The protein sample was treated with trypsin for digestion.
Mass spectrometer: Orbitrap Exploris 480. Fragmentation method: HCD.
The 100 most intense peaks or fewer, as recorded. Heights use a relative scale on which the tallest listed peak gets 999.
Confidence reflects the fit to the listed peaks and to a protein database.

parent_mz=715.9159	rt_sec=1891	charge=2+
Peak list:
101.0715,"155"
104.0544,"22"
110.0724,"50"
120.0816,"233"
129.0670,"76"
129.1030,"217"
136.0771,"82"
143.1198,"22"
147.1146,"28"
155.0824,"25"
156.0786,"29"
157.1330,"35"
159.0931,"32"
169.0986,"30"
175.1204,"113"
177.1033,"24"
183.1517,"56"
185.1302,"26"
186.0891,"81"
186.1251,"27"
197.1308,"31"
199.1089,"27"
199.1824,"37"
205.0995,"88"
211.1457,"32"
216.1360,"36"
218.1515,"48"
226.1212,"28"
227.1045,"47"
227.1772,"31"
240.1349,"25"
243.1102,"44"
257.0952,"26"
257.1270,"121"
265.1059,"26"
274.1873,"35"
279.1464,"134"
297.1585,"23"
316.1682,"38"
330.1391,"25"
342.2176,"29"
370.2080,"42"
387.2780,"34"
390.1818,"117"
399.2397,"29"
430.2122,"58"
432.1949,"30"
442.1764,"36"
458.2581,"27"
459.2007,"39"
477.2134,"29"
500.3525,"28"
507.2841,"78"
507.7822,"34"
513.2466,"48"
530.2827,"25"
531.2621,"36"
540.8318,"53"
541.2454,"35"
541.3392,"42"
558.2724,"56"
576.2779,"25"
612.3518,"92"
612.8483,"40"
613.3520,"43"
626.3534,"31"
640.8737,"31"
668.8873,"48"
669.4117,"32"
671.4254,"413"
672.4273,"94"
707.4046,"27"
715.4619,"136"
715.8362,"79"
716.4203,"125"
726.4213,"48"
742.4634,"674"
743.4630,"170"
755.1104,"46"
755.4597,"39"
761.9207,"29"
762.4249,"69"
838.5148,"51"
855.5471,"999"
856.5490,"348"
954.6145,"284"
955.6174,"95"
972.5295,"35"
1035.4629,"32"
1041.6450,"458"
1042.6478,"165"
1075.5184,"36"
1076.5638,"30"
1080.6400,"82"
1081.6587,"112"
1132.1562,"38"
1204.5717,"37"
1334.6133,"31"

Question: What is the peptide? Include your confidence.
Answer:
  FGGQSVLAGNILVR: 99%

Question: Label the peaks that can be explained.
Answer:
y8: 855.5471
y7: 742.4634
y10: 1041.6450
y6: 671.4254
y8 isotope: 856.5490
y9: 954.6145
imm F: 120.0816
y7 isotope: 743.4630
y10 isotope: 1042.6478
imm Q: 101.0715
b4: 390.1818
y1: 175.1204
y9 isotope: 955.6174
y6 isotope: 672.4273
b2: 205.0995
internal-GQ: 186.0891
internal-AG: 129.0670
b6-H2O: 558.2724
y8-NH3: 838.5148
internal-GGQ: 243.1102
b5-H2O: 459.2007
internal-IL-CO: 199.1824
internal-LA-CO: 157.1330
y2: 274.1873
y3: 387.2780
internal-IL: 227.1772
b5: 477.2134
y4: 500.3525
precursor-NH3 2+: 707.4046
internal-LA: 185.1302
b6: 576.2779
a2: 177.1033